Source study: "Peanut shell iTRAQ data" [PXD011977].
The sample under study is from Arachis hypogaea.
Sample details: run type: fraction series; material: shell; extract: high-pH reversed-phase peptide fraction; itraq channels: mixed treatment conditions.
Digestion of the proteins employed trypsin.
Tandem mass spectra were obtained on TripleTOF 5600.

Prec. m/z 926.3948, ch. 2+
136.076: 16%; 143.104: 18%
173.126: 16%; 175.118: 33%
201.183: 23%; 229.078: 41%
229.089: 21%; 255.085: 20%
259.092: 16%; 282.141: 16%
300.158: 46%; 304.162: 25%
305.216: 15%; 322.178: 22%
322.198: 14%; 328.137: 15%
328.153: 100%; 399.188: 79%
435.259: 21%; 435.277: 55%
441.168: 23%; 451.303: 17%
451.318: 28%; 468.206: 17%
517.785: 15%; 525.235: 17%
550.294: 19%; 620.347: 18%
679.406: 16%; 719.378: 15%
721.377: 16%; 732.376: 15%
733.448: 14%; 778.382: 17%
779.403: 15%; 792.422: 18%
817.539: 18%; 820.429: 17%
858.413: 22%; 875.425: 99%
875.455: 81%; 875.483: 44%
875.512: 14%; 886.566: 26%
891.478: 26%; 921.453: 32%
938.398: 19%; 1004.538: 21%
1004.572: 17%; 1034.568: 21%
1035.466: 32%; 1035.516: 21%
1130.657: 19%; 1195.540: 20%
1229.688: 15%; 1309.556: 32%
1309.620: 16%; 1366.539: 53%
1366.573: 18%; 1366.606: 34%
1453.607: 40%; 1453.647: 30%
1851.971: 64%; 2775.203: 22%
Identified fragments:
ion	m/z
y1	175.118
y3	435.277
y4	550.294
y6	778.382
y7	875.455
y8	1035.466
y11	1309.556
y12	1366.573
y13	1453.607
b2	229.078
b3	328.153
b4	399.188
y7-NH3	858.413
b5-H2O	468.206
b6-H2O	525.235
a3	300.158
Possible sequences:
#1 [Acetyl]-GEVASGGGC[Carbamidomethyl]C[Carbamidomethyl]PPMDLFR [firm, 99%]
Mods: acetylation on the N-terminus, carbamidomethylation on C9 and carbamidomethylation on C10; Chemical formula: C76H118N22O26S3; Mass error: +0.0 ppm; Cleavages seen: 11 of 16; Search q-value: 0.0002; Neutral mass: 1850.775 Da; Order not shown by the fragments: G1-E2, G7-C9, P12-M13, L15-F16